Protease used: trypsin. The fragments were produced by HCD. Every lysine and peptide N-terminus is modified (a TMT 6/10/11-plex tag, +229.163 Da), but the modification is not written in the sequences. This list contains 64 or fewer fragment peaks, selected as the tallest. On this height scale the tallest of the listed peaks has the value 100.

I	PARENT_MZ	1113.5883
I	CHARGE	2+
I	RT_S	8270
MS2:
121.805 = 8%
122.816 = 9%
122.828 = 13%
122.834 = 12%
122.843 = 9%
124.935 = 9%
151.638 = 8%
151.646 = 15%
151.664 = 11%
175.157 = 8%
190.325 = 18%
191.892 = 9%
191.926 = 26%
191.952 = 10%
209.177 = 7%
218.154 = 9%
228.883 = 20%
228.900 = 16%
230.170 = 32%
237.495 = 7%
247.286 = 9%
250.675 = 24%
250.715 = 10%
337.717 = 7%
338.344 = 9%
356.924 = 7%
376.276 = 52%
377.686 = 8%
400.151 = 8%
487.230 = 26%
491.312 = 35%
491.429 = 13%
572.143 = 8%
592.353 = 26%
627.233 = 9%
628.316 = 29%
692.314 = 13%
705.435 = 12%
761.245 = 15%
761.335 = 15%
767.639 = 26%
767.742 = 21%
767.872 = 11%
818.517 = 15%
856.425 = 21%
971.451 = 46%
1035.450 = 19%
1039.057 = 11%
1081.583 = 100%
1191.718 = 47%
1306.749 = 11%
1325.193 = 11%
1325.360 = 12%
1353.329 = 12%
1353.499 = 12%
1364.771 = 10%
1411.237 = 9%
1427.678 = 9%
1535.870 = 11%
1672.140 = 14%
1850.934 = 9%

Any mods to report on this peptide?
Yes, it has oxidation on M1.

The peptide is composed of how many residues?
The peptide has 15 residues.

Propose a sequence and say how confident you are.
M[Oxidation]EADLDDPYILITDK, probability 99%

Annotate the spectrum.
* 230.170 = tag ion
* 376.276 = y1
* 592.353 = y3
* 628.316 = b4-CH4SO
* 692.314 = b4
* 705.435 = y4
* 818.517 = y5
* 856.425 = b6-CH4SO
* 971.451 = b7-CH4SO
* 1035.450 = b7
* 1081.583 = prec-CH4SO 2+
* 1191.718 = y8
* 1306.749 = y9

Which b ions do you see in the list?
b4 and b7.

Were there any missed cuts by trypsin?
There are none.

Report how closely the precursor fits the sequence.
The theoretical value, m/z 1113.5844, yields a relative error of +3.5 ppm.

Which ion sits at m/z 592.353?
The m/z 592.353 peak is y3, meaning the last 3 residues (TDK), charge 1+.